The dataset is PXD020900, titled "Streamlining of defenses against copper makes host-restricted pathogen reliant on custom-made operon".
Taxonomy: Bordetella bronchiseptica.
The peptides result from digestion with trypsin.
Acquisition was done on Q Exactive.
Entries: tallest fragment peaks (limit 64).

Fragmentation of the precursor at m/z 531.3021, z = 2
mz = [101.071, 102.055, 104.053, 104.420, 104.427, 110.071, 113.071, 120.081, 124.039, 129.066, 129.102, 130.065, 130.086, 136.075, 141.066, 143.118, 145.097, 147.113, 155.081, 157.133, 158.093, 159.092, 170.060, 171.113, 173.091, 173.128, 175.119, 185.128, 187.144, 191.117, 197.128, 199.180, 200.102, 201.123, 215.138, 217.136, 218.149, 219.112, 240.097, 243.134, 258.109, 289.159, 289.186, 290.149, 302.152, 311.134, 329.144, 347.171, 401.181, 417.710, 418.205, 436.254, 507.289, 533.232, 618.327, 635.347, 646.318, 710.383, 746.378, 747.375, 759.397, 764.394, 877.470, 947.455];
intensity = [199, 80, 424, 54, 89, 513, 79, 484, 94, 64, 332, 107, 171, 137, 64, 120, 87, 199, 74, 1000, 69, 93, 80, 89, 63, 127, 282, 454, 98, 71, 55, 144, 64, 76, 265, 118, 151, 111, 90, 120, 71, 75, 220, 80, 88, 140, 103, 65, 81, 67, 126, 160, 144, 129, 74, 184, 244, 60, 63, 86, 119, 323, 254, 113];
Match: ALIEQAFAAK, high
Modifications: none; Elemental formula: C49H80N12O14; Calculated monoisotopic mass: 1060.5917 Da; Matched intensity: 59%; Bonds covered: 8 of 9; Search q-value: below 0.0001; Protein match: oxoglutarate dehydrogenase (succinyl-transferring) (sucA, A0ABR4RIU2); Residues: 939-948; Residues the ladder does not order: A1-L2
Interpreted peaks:
mz,ion
101.071,Imm-Q
102.055,Imm-E
120.081,Imm-F
129.102,y1-H2O+
130.086,y1-NH3+
147.113,y1+
157.133,a2+
185.128,b2+
191.117,internal-AF-CO
200.102,internal-QA
201.123,y2-NH3+
215.138,internal-IE-CO
218.149,y2+
219.112,internal-AF
240.097,internal-EQ-H2O
243.134,internal-IE
258.109,internal-EQ
289.186,y3+
290.149,internal-AFA
311.134,internal-EQA-H2O
329.144,internal-EQA
347.171,internal-QAF
418.205,internal-QAFA
436.254,y4+
507.289,y5+
618.327,y6-NH3+
635.347,y6+
746.378,y7-H2O+
747.375,y7-NH3+
764.394,y7+
877.470,y8+